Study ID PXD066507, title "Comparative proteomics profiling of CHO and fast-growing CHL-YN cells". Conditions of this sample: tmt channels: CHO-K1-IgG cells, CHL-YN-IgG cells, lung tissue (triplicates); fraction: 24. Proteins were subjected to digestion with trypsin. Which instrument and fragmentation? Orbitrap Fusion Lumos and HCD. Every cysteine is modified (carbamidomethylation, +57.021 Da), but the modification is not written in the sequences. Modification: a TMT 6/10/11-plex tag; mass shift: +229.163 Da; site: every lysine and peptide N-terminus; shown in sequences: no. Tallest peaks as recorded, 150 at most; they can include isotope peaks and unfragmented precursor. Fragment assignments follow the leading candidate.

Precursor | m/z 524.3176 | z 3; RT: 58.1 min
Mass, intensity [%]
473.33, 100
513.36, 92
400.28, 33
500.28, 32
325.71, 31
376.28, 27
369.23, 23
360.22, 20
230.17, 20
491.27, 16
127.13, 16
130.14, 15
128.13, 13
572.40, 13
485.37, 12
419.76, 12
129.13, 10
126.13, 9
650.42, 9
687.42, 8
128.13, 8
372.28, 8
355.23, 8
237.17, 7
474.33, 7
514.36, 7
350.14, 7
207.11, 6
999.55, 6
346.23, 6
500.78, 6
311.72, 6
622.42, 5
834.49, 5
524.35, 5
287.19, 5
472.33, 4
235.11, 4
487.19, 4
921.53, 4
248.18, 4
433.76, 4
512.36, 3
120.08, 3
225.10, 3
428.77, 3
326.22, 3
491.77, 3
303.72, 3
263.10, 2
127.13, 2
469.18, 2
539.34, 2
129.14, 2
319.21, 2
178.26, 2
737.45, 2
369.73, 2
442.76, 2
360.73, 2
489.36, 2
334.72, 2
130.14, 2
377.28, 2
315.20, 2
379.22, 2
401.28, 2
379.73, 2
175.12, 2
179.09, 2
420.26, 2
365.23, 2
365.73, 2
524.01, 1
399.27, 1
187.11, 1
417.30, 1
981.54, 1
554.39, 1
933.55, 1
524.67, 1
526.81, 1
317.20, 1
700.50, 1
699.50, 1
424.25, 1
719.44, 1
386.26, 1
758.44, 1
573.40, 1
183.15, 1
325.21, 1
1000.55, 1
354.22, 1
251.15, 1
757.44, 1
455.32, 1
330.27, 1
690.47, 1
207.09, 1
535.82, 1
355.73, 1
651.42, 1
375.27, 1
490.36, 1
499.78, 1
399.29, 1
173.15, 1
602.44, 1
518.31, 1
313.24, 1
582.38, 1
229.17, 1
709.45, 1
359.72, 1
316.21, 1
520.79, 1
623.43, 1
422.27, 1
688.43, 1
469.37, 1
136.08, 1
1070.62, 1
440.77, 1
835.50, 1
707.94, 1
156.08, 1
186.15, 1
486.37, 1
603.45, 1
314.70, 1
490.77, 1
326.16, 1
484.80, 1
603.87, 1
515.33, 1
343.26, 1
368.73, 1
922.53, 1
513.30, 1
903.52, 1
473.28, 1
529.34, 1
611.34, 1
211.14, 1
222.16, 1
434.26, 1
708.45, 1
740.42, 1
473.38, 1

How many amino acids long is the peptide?
Number of residues: 10.

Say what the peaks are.
376.28 [y1+ +K]; 473.33 [y2+ +P]; 237.17 [y2++]; 572.40 [y3+ +V]; 687.42 [y4+ +D]; 834.49 [y5+ +F]; 921.53 [y6+ +S]; 287.19 [b1+ +G]; 400.28 [b2+ +L]; 513.36 [b3+ +L]; 650.42 [b4+ +H]; 325.71 [b4++]; 737.45 [b5+ +S]; 369.23 [b5++]; 442.76 [b6++ +F]; 999.55 [b7+ +D]; 500.28 [b7++]; 455.32 [y2-H2O+]; 554.39 [y3-H2O+]; 903.52 [y6-H2O+]; 520.79 [y7-H2O++]; 719.44 [b5-H2O+]; 360.22 [b5-H2O++]; 433.76 [b6-H2O++]; 981.54 [b7-H2O+]; 491.27 [b7-H2O++]; 372.28 [a2+]; 485.37 [a3+]; 622.42 [a4+]; 709.45 [a5+]; 518.31 [p-H2O+++]; 207.09 [HS-H2O internal]; 207.11 [SF-CO internal]; 225.10 [HS internal]; 235.11 [SF internal]; 251.15 [LH internal]; 263.10 [FD internal]; 350.14 [SFD internal]; 487.19 [HSFD internal]; 120.08 [immonium F]; 230.17 [whole tag]; 126.13 [tag reporter]; 127.13 [tag reporter]; 127.13 [tag reporter]; 128.13 [tag reporter]; 128.13 [tag reporter]; 129.13 [tag reporter]; 129.14 [tag reporter]; 130.14 [tag reporter]; 130.14 [tag reporter]; 326.22 [b4++ M+1]; 360.73 [b5-H2O++ M+1]; 369.73 [b5++ M+1]; 377.28 [y1+ M+1]; 401.28 [b2+ M+1]; 434.26 [b6-H2O++ M+1]; 474.33 [y2+ M+1]; 486.37 [a3+ M+1]; 491.77 [b7-H2O++ M+1]; 500.78 [b7++ M+1]; 514.36 [b3+ M+1]; 573.40 [y3+ M+1]; 623.43 [a4+ M+1]; 651.42 [b4+ M+1]; 688.43 [y4+ M+1]; 835.50 [y5+ M+1]; 922.53 [y6+ M+1]; 1000.55 [b7+ M+1]

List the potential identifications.
GLLHSFDVPK
Confidence in the match: near certain
Alternative assignments: none

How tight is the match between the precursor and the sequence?
Calc. m/z 524.3168, error +1.6 ppm.

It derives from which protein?
Eukaryotic translation initiation factor 2A (Eif2a, A0A8C2MH21), residues 78 to 87 (shared; other genes: 1).

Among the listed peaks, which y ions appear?
y1, y2, y3, y4, y5 and y6.